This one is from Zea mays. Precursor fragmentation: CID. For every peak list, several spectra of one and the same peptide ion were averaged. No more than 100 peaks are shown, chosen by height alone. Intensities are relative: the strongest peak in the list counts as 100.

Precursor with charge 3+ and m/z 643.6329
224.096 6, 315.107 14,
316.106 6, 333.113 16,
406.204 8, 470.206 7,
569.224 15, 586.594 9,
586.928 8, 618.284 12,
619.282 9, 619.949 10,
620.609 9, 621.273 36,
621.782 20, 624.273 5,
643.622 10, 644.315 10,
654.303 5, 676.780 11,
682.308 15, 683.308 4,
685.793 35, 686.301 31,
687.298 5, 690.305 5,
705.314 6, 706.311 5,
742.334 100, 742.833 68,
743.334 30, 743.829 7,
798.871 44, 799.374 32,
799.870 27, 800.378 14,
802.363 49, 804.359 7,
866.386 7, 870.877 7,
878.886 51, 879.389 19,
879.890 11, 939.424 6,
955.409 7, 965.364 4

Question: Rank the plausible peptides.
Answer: ATC[+57.0215]LLESSQHPSPDC[+57.0215]VK
Match confidence: 99%
Competing matches: none close

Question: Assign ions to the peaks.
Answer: 315.107 = b3-H2O, 316.106 = b3-H2O M+1, 333.113 = b3, 406.204 = y3, 470.206 = y8++, 618.284 = y5, 619.282 = y5 M+1, 619.949 = y16+++, 621.273 = y11++, 621.782 = y11++ M+1, 643.622 = p+++, 676.780 = y12-H2O++, 685.793 = y12++, 686.301 = y12++ M+1, 705.314 = y6, 706.311 = y6 M+1, 742.334 = y13++, 742.833 = y13++ M+1, 743.334 = y13++ M+2, 743.829 = y13++ M+3, 798.871 = y14++, 799.374 = y14++ M+1, 799.870 = y14++ M+2, 800.378 = y14++ M+3, 802.363 = y7, 878.886 = y15++, 879.389 = y15++ M+1, 879.890 = y15++ M+2, 939.424 = y8